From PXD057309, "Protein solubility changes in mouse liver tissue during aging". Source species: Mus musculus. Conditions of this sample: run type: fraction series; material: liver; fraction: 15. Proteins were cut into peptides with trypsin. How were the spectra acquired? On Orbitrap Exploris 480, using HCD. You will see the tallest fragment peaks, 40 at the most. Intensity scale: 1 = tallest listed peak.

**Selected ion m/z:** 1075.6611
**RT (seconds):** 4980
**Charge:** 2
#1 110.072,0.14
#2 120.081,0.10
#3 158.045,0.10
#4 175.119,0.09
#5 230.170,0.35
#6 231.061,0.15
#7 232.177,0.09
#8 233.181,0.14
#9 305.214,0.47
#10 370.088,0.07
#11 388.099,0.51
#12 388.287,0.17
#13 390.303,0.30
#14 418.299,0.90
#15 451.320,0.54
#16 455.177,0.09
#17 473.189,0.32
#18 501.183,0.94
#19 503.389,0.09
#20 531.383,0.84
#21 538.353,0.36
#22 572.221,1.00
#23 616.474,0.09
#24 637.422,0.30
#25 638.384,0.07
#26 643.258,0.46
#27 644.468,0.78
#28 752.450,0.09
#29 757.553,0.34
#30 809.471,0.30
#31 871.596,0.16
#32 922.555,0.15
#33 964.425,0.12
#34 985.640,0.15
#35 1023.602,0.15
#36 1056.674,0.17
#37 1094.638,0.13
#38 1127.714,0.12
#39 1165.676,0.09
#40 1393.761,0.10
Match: [TMTpro]-LLLINNAATLGDVSK[TMTpro]
Assignment confidence: almost certain, 99%
Modifications: a TMTpro tag on the N-terminus and a TMTpro tag on K15; Molecular formula: C84[13C]14H170N20[15N]4O28; Share of listed intensity explained: 57%; Bonds covered: 14 of 14; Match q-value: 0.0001; Source protein: Sepiapterin reductase (Spr, Q64105); Position in protein: 96-110
Interpreted peaks:
  305.21 whole tag
  390.30 a1+
  418.30 b1+
  451.32 y1+
  503.39 a2+
  531.38 b2+
  538.35 y2+
  616.47 a3+
  637.42 y3+
  644.47 b3+
  752.45 y4+
  757.55 b4+
  809.47 y5+
  871.60 b5+
  922.56 y6+
  985.64 b6+
  1023.60 y7+
  1056.67 b7+
  1094.64 y8+
  1127.71 b8+
  1165.68 y9+
  1393.76 y11+